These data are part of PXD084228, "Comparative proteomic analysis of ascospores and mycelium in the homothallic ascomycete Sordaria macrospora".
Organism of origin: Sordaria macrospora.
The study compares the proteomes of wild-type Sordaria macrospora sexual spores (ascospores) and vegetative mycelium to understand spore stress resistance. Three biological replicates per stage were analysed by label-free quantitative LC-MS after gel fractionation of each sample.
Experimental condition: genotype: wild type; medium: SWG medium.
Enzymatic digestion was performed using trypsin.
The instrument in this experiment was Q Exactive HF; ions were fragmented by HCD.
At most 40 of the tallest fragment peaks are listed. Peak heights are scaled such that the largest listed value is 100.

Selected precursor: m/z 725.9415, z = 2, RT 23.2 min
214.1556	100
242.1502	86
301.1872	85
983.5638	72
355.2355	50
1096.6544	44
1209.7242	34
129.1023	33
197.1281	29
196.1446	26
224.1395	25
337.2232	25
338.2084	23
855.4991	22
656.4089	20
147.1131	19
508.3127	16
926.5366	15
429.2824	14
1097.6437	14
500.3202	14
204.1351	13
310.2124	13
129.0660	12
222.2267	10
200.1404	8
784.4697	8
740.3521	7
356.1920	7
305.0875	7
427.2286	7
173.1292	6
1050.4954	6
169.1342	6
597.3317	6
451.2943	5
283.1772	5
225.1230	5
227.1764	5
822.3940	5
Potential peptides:
- QIILGAAQGVAKPGK, probability 0.99
Modifications: none | Mass error: +1.2 ppm | Intensity explained: 84% | Bond coverage: 12 of 14 | Taxon: Sordaria macrospora
Marked peaks:
214.1556	100 a2
242.1502	86 b2
301.1872	85 y3
983.5638	72 y11
355.2355	50 b3
1096.6544	44 y12
1209.7242	34 y13
129.1023	33 y1-H2O
197.1281	29 unknown
196.1446	26 unknown
224.1395	25 b2-H2O
337.2232	25 b3-H2O
338.2084	23 b3-NH3
855.4991	22 y9
656.4089	20 y7
147.1131	19 y1
508.3127	16 b5-NH3
926.5366	15 y10
429.2824	14 y4
1097.6437	14 unknown
500.3202	14 y5
204.1351	13 y2
310.2124	13 unknown
129.0660	12 GA internal
222.2267	10 unknown
200.1404	8 AK internal
784.4697	8 y8
740.3521	7 unknown
356.1920	7 AQGV internal
305.0875	7 unknown
427.2286	7 unknown
173.1292	6 unknown
1050.4954	6 unknown
169.1342	6 unknown
597.3317	6 unknown
451.2943	5 b4-NH3
283.1772	5 y3-H2O
225.1230	5 b2-NH3
227.1764	5 II internal
822.3940	5 unknown